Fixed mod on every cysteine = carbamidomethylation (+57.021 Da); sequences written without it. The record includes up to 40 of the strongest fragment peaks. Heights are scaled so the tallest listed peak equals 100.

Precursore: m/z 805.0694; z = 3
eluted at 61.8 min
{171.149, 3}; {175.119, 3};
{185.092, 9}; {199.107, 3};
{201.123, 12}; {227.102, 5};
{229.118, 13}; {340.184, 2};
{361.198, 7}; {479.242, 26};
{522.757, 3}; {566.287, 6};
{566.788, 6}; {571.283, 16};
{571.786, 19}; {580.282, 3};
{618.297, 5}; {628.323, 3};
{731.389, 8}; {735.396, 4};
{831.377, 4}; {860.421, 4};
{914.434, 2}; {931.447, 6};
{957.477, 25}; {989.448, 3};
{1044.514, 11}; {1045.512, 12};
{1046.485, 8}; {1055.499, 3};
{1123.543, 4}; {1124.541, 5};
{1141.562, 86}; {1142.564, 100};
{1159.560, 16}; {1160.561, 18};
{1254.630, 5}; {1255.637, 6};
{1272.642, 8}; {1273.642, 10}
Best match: VEGSSK(+114.04)ESAGLIPSPELQEWR
Est. probability: 0.99
Modifications: a diglycine remnant of ubiquitin on K6 | Chemical formula: C104H165N29O37 | Theoretical neutral mass: 2412.1921 Da | Precursor error: -2.4 ppm | Matched intensity: 91% | Cleavages seen: 13 of 20 | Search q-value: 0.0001 | Organism: Mus musculus | Order taken from the database: V1-E2, G3-E7, S8-A9, Q18-E19
Peaks accounted for:
{171.149, 3} (?); {175.119, 3} (y1);
{185.092, 9} (internal PS); {199.107, 3} (internal PE-CO);
{201.123, 12} (a2); {227.102, 5} (internal PE);
{229.118, 13} (b2); {340.184, 2} (internal PEL);
{361.198, 7} (y2); {479.242, 26} (y7++);
{522.757, 3} (y8++); {566.287, 6} (?);
{566.788, 6} (?); {571.283, 16} (y9++);
{571.786, 19} (y9++ iso1); {580.282, 3} (b11++);
{618.297, 5} (y4); {628.323, 3} (?);
{731.389, 8} (y5); {735.396, 4} (?);
{831.377, 4} (b7); {860.421, 4} (y6);
{914.434, 2} (?); {931.447, 6} (?);
{957.477, 25} (y7); {989.448, 3} (b9);
{1044.514, 11} (y8); {1045.512, 12} (y8 iso1);
{1046.485, 8} (b10); {1055.499, 3} (?);
{1123.543, 4} (y9-H2O); {1124.541, 5} (y9-NH3);
{1141.562, 86} (y9); {1142.564, 100} (y9 iso1);
{1159.560, 16} (b11); {1160.561, 18} (b11 iso1);
{1254.630, 5} (?); {1255.637, 6} (?);
{1272.642, 8} (b12); {1273.642, 10} (b12 iso1)

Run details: In terms of species, the sample is from Mus musculus. Conditions of this sample: material: macrophages; treatment: interleukin-4; extract: K-ε-GG ubiquitin remnant peptide enrichment. Peptides were generated by digestion with trypsin. Setup: Q Exactive, HCD.